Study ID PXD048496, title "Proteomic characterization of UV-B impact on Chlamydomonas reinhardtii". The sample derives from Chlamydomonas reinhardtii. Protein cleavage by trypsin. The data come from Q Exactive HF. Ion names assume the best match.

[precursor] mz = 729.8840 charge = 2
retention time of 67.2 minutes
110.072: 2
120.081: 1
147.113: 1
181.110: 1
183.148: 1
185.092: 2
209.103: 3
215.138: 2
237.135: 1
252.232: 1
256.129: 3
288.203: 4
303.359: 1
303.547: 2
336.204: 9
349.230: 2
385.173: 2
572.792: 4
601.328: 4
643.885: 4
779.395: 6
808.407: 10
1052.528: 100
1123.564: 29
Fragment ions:
808.407 → y6
1052.528 → y8
1123.564 → y9
336.204 → b3
181.110 → int. HA-CO
209.103 → int. HA
237.135 → int. VH
110.072 → immonium H
120.081 → immonium F
Best match: VVHAPFSWVFNR (0.90)
PTMs: none
Monoisotopic mass: 1457.7568 Da
Bonds covered: 3 of 11
Protein match: Uncharacterized protein (CHLRE_17g701700v5, A8IQB8)
Residues: 386-397
Organism: Chlamydomonas reinhardtii
Precursor neutral mass: 1457.753 Da